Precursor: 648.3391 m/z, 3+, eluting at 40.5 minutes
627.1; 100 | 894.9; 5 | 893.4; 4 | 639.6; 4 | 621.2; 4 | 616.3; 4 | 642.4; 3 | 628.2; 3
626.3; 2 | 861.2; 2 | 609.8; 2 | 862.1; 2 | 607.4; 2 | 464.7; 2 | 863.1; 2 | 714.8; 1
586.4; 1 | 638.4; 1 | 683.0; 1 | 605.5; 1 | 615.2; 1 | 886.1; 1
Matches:
1. [TMT6plex]-GVEAARDNM[Oxidation]FSGSK[TMT6plex] (highly likely, 90%)
Modified residues: a TMT 6/10/11-plex tag on the N-terminus, oxidation on M9 and a TMT 6/10/11-plex tag on K14 | Elemental formula: C76[13C]8H137N21[15N]2O27S | Monoisotopic mass: 1941.9984 Da | Explained intensity: 2% | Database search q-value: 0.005 | Precursor neutral mass: 1941.995 Da
Peak identities: 642.4 parent-H2O+++

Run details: Organism: Mus musculus. The sample: strain: C57BL/6J background; material: hippocampus; time: postnatal day 20; extract: total proteome (phospho-enrichment flow-through), high-pH reversed-phase fraction; tmt mix: 5 control and 5 Ndr1/2 double knockout hippocampi; fraction: high-pH fraction 4. The digesting enzyme was trypsin. The measurements used Orbitrap Eclipse as the mass spectrometer and CID for fragmentation. Expect fragment mass errors of up to 0.5 m/z.